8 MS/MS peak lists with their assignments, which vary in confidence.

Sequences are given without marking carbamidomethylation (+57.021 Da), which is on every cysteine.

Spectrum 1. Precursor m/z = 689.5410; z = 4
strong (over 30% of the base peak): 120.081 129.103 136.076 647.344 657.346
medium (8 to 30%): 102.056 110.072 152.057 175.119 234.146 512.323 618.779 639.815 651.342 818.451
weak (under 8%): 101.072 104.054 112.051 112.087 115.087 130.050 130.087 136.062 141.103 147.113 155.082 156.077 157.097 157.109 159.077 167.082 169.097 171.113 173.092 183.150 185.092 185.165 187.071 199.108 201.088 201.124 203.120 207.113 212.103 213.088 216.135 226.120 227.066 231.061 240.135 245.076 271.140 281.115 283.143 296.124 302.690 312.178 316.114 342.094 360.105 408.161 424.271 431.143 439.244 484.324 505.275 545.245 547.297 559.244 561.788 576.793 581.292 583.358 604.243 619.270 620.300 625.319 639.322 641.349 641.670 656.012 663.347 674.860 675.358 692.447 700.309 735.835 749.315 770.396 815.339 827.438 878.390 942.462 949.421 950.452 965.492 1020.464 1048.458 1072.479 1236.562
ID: no reliable match
Neutral mass: 2754.135 Da

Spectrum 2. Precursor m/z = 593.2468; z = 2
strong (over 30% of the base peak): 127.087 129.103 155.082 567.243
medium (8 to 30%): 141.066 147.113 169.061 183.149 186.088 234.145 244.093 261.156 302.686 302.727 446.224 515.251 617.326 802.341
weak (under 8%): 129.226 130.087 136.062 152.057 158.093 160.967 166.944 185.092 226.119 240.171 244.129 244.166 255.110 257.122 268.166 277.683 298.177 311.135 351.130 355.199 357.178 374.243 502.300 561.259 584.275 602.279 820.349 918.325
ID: GPISMSS(+79.97)PDSK
Match confidence: probable, 90%
Alternative assignments: GPISMS(+79.97)SPDSK, unlikely, 5%
The fragments leave the site open.
Modified residues: phosphorylation on S7
Explained intensity: 54%
Neutral mass: 1184.479 Da
Fragment assignments, taking the likeliest candidate:
  155.082 b2
  127.087 a2
  129.103 y1-H2O
  446.224 y4
  234.145 y2
  147.113 y1
  515.251 y5-H3PO4
  820.349 y8-H3PO4
  130.087 y1-NH3
  268.166 b3
  240.171 a3
  918.325 y8
  355.199 b4
  298.177 internal PIS
  602.279 y6-H3PO4

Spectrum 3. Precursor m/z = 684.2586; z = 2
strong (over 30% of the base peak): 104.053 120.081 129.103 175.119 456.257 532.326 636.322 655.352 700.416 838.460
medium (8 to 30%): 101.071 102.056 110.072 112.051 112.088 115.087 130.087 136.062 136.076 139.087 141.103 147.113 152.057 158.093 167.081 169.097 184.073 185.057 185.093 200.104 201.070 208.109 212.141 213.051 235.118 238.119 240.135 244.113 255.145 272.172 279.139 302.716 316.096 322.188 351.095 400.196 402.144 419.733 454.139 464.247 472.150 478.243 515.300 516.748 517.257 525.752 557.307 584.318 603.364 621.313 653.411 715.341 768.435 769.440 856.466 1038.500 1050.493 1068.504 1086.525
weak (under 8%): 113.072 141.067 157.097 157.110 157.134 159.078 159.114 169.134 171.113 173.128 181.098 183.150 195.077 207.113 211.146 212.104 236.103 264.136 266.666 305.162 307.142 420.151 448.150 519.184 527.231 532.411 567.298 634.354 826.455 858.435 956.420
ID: MS(+79.97)DSS(+79.97)PAPLFR
Match confidence: probable, 90%
Modified residues: phosphorylation on S2 and phosphorylation on S5
Explained intensity: 33%
Neutral mass: 1366.503 Da
Fragment assignments:
  700.416 y6
  532.326 y4
  104.053 imm(M)
  175.119 y1
  120.081 imm(F)
  603.364 y5
  316.096 b3-H3PO4
  769.440 y7-H3PO4
  515.300 y4-NH3
  322.188 y2
  856.466 y8-H3PO4
  158.093 y1-NH3
  112.088 imm(R-NH3)
  201.070 b2-H3PO4
  157.110 y1-H2O
  305.162 y2-NH3

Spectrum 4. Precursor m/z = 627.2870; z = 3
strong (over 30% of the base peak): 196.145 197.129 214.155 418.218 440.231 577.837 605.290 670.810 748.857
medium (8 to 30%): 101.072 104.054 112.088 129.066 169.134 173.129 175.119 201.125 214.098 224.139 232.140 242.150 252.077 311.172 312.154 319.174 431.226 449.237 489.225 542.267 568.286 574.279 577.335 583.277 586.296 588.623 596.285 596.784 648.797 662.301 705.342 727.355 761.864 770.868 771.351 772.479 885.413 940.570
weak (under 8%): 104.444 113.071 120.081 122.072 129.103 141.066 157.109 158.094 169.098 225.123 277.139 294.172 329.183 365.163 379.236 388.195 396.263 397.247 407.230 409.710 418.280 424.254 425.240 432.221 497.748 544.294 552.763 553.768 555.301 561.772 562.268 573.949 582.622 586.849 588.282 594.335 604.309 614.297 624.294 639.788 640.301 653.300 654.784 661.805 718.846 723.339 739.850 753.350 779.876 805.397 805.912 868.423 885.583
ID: QLSLMSQDHRPTS(+79.97)SGR
Match confidence: likely, 75%
Alternative assignments: QLSLMSQDHRPT(+79.97)SSGR, unlikely, 15%; QLSLMSQDHRPTSS(+79.97)GR, unlikely, 5%
The fragments leave the site open.
Neutral mass: 1878.839 Da
Fragment assignments, taking the likeliest candidate:
  440.231 y8-H3PO4++
  214.155 a2
  605.290 y11-H3PO4++
  670.810 y12-H3PO4++
  770.868 y14-H3PO4++
  224.139 b2-H2O
  175.119 y1
  586.296 y6-H3PO4
  242.150 b2
  312.154 b3-NH3
  232.140 y2
  311.172 b3-H2O
  104.054 imm(M)
  319.174 y3
  489.225 y8++
  885.413 b8-H2O
  101.072 a1
  112.088 imm(R-NH3)
  727.355 y13-H3PO4++
  425.240 b4-NH3
  225.123 b2-NH3
  424.254 b4-H2O
  157.109 y1-H2O
  329.183 b3
  555.301 b5-H2O
  388.195 y4-H3PO4
  497.748 y9-H3PO4++
  561.772 y10-H3PO4++
  158.094 y1-NH3

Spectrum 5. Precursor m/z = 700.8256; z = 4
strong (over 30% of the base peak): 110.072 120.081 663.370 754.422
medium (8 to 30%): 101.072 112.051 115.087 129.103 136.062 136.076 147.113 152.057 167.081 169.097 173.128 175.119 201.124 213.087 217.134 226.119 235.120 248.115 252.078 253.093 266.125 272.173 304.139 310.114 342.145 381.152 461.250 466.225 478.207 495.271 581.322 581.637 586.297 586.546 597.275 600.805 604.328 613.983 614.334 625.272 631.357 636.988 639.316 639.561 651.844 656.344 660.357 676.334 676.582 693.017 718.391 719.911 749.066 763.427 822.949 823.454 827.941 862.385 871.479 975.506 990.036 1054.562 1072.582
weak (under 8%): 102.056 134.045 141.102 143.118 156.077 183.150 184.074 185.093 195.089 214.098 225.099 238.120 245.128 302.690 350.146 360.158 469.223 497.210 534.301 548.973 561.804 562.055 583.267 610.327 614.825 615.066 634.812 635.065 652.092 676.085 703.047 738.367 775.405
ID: FPDHGAPAS(+79.97)PHS(+79.97)LPRPSGLSGISQAR with an M+1 precursor
Match confidence: confident, 98%
Modified residues: phosphorylation on S9 and phosphorylation on S12
Explained intensity: 61%
Neutral mass: 2799.273 Da (M+1 peak)
Fragment assignments:
  120.081 imm(F)
  110.072 imm(H)
  754.422 y15-H3PO4++
  663.370 y13++
  175.119 y1
  461.250 y4
  625.272 b6
  823.454 y16-H3PO4++ 13C
  719.911 y14++
  822.949 y16-H3PO4++
  676.334 p-H3PO4++++ 13C
  226.119 internal GAP
  235.120 internal PH
  217.134 a2
  253.093 internal DH
  213.087 internal PD
  718.391 y7
  862.385 b9-H3PO4
  613.983 y17+++
  1072.582 y11
  631.357 y6
  676.582 p-H3PO4++++ 13C2
  581.637 y16+++
  381.152 internal DHGA
  266.125 internal HGA
  310.114 internal DHG
  975.506 y10
  101.072 imm(Q)
  201.124 internal LS
  614.334 y6-NH3
  478.207 internal PDHGA
  597.275 a6
  304.139 b6-H2O++
  342.145 b3-H2O
  173.128 internal LS-CO
  1054.562 y11-H2O
  169.097 internal AP
  871.479 y9-NH3
  495.271 internal PRPSG
  167.081 internal PS-H2O
  185.093 internal PS
  245.128 b2
  676.085 p-H3PO4++++
  497.210 b4
  350.146 internal PDH
  360.158 b3
  195.089 internal HG
  225.099 internal DH-CO
  469.223 a4
  141.102 internal AP-CO

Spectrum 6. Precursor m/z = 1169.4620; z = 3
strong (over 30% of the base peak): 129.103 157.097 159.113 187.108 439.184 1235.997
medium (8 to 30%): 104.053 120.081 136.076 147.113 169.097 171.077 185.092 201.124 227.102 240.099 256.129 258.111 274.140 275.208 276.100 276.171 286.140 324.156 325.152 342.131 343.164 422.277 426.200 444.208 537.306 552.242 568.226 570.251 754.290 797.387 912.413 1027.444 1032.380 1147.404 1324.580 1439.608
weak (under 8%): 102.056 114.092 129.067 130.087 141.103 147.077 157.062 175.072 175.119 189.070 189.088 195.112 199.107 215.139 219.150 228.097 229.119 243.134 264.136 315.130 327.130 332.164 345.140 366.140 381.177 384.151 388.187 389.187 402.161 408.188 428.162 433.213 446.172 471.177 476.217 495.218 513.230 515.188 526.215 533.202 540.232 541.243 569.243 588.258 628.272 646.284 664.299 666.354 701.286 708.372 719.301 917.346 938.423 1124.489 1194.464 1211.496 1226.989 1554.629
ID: none found
Neutral mass: 3505.364 Da

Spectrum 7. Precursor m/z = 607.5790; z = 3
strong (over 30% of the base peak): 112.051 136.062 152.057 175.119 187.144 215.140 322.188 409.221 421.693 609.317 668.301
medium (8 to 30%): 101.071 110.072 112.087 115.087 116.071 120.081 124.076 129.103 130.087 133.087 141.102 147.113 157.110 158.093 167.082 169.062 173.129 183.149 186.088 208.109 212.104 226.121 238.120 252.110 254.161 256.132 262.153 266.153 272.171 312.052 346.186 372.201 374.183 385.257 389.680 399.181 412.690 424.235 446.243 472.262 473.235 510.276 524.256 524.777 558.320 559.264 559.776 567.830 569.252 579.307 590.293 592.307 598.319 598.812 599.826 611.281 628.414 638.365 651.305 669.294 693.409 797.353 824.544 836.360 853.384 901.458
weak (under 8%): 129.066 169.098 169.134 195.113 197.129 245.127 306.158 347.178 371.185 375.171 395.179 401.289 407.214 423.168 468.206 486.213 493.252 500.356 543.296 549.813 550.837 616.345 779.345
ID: GGHFSTDS(+79.97)VGQGSDFSR
Match confidence: likely, 70%
Alternative assignments: GGHFST(+79.97)DSVGQGSDFSR, unlikely, 20%; GGHFS(+79.97)TDSVGQGSDFSR, unlikely, 10%
The fragments leave the site open.
Neutral mass: 1819.715 Da
Fragment assignments, taking the likeliest candidate:
  175.119 y1
  668.301 y6
  409.221 y3
  110.072 imm(H)
  252.110 b3
  120.081 imm(F)
  101.071 imm(Q)
  158.093 y1-NH3
  112.087 imm(R-NH3)
  853.384 y8
  524.256 y4
  669.294 y6 13C
  262.153 y2
  399.181 b4
  836.360 y8-NH3
  389.680 y7-H2O++
  611.281 y5
  569.252 b6-H2O
  157.110 y1-H2O
  486.213 b5
  371.185 a4
  468.206 b5-H2O
  779.345 y7-NH3
  245.127 y2-NH3

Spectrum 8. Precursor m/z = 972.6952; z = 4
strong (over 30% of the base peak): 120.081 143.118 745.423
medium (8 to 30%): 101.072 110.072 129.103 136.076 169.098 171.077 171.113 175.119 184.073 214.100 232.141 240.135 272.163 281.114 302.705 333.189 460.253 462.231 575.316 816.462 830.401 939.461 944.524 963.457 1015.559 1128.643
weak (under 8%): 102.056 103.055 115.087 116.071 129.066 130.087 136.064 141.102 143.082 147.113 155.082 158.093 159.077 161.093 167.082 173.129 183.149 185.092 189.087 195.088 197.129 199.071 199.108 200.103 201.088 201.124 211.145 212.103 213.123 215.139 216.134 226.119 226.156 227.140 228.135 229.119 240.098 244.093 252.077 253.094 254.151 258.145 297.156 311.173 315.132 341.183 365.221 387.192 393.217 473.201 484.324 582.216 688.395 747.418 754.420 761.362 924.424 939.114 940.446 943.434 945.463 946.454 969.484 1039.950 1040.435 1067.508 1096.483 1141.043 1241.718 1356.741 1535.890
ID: not identified
Neutral mass: 3886.752 Da

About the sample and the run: organism=Neurospora crassa. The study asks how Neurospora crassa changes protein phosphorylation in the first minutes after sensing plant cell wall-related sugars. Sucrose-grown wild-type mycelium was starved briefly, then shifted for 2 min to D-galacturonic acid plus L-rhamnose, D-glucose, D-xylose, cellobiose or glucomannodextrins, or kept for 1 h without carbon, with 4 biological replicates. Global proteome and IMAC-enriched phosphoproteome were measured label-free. The mass spectrometer was Q Exactive.